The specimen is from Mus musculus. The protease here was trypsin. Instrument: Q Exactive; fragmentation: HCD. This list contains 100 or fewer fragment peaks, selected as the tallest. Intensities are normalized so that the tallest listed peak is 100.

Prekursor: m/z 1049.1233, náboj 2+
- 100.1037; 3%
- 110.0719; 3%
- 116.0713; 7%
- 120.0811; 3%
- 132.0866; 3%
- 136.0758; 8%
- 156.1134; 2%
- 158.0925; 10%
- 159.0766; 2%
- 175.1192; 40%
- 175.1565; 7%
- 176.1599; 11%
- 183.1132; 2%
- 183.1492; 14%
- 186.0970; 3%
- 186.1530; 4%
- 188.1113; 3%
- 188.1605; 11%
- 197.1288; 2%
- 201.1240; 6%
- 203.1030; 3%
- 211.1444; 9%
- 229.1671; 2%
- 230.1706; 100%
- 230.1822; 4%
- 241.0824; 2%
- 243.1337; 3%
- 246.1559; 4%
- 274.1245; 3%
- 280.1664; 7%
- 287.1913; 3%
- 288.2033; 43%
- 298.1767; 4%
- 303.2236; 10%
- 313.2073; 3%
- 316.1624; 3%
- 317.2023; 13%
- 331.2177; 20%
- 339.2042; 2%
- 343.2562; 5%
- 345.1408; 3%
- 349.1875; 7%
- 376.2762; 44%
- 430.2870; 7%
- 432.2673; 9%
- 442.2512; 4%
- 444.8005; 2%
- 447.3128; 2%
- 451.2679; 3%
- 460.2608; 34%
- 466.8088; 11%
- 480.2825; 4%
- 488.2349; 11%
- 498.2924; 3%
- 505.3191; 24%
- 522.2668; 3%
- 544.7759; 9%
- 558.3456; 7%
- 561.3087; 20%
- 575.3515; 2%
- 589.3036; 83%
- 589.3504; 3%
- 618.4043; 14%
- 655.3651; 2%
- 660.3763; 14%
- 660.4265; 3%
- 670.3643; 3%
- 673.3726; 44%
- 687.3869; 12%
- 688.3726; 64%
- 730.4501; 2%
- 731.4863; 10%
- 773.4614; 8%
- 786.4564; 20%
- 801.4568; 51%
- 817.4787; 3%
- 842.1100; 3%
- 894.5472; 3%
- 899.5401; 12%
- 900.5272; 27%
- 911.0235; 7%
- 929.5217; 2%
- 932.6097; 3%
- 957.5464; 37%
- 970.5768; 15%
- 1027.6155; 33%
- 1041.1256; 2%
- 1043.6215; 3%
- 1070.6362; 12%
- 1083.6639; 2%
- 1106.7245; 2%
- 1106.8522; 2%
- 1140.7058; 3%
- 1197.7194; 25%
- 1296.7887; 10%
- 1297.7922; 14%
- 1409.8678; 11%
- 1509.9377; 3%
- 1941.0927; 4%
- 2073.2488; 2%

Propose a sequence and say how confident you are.
(tmt)-TEEVLVGLPLSSIIEIR (very strong)

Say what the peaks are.
175.1192: y1, 288.2033: y2, 730.4501: y6, 817.4787: y7, 1027.6155: y9, 1140.7058: y10, 1197.7194: y11, 1296.7887: y12, 1409.8678: y13, 331.2177: b1, 460.2608: b2, 589.3036: b3, 688.3726: b4, 801.4568: b5, 900.5272: b6, 957.5464: b7, 1070.6362: b8, 158.0925: y1-NH3, 442.2512: b2-H2O, 670.3643: b4-H2O, 303.2236: a1, 432.2673: a2, 561.3087: a3, 660.3763: a4, 773.4614: a5, 183.1132: LS-H2O internal, 183.1492: LP-CO internal, 201.1240: LS internal, 211.1444: LP internal, 243.1337: IE internal, 280.1664: PLS-H2O internal, 298.1767: PLS internal, 498.2924: PLSSI internal, 230.1706: intact tag, 1297.7922: y12 iso1

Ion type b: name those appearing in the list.
b1, b2, b3, b4, b5, b6, b7 and b8.

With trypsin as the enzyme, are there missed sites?
Missed cleavages: none.